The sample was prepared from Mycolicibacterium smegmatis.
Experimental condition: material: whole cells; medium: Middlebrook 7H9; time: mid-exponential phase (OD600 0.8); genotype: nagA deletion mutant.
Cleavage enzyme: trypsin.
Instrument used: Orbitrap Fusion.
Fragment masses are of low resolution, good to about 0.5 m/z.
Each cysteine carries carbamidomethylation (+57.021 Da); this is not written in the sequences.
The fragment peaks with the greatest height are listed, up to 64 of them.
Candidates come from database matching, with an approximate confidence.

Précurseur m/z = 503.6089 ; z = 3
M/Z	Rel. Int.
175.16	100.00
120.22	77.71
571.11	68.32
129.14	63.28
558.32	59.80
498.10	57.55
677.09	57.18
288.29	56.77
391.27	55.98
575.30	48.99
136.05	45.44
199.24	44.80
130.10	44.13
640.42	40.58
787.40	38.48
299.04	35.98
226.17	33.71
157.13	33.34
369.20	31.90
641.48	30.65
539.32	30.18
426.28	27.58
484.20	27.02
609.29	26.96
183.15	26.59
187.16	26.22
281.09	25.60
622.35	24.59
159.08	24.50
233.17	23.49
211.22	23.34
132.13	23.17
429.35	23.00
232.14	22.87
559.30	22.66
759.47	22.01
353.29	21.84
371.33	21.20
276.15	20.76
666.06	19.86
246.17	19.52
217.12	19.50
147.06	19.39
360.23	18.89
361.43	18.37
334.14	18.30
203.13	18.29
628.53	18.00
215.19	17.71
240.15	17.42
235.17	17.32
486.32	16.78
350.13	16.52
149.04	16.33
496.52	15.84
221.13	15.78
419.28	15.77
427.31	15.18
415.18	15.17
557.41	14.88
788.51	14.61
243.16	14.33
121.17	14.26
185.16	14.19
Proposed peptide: RPDGITFFPFRR
P(correct): 99%
Other candidates: none in contention
Mods: none | Chemical formula: C71H105N21O16 | Theoretical neutral mass: 1507.8048 Da | Precursor error: +0.0 ppm | Matched intensity: 41% | Backbone bonds with an ion: 9 of 11 | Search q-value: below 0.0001
Annotation:
175.16	y1
120.22	immonium F
571.11	y9 2+
129.14	a1
677.09	y11 2+
288.29	y4 2+
575.30	y4
640.42	b6
787.40	b7
226.17	a2
157.13	y1-H2O
369.20	b3
539.32	b5
426.28	b4
622.35	b6-H2O
628.53	y10 2+
788.51	b7 isotope
185.16	b3 2+